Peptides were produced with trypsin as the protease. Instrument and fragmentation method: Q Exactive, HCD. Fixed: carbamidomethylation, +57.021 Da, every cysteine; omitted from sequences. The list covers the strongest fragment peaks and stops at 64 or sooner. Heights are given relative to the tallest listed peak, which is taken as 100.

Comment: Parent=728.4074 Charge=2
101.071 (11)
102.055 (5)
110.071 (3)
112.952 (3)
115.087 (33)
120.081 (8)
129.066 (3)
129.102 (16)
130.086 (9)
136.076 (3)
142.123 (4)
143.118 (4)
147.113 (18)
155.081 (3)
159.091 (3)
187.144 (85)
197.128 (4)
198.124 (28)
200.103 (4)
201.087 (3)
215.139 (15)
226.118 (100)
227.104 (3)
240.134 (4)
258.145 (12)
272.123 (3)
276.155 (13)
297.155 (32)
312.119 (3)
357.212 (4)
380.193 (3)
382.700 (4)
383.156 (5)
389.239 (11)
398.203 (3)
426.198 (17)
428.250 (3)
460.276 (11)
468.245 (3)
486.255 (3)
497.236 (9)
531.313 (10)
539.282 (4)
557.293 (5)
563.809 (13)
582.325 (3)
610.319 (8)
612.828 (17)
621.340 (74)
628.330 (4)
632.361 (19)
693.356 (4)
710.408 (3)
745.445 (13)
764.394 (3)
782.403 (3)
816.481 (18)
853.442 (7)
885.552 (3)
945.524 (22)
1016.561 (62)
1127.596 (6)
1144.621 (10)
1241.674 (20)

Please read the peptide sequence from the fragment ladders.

Neutral precursor mass: 1454.800 Da, from m/z 728.4074 at charge 2+.

For the y series, read from the C-terminus and start from water plus a proton (19.018):
y1 147.113: +128.095 = K
y2 276.155: +129.042 = E
y3 389.239: +113.084 = L/I
y4 460.276: +71.037 = A
y5 531.313: +71.037 = A
y6 632.361: +101.048 = T
y7 745.445: +113.084 = L/I
y8 816.481: +71.036 = A
y9 945.524: +129.043 = E
y10 1016.561: +71.037 = A
y11 1144.621: +128.060 = Q
y12 1241.674: +97.053 = P
MH+ exceeds the last y ion by 214.13, corresponding to possibly L/I + T

Putting the steps together: [214.13]PQAEALTAALEK. This is not a full sequence. Leu and Ile weigh the same, so both are written L.

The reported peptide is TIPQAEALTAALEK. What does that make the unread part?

The gap of 214.13 is TI, calculated 214.132.
Total: 1454.798 Da calculated, 1454.800 Da from the precursor.

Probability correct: 99%
Peak annotations:
* 226.118 = internal PQ
* 187.144 = a2
* 621.340 = y12^2
* 1016.561 = y10
* 297.155 = internal PQA
* 198.124 = internal PQ-CO
* 945.524 = y9
* 1241.674 = y12
* 632.361 = y6
* 816.481 = y8
* 147.113 = y1
* 612.828 = y12-NH3^2
* 426.198 = internal PQAE
* 129.102 = y1-H2O
* 215.139 = b2
* 563.809 = y11-H2O^2
* 745.445 = y7
* 276.155 = y2
* 258.145 = y2-H2O
* 460.276 = y4
* 101.071 = imm Q
* 389.239 = y3
* 1144.621 = y11
* 531.313 = y5
* 130.086 = y1-NH3
* 497.236 = internal PQAEA
* 610.319 = internal PQAEAL
* 1127.596 = y11-NH3
* 102.055 = imm E
* 200.103 = internal QA
* 693.356 = b7-H2O
* 197.128 = b2-H2O
* 357.212 = internal ALTA
* 201.087 = internal AE
* 272.123 = internal AEA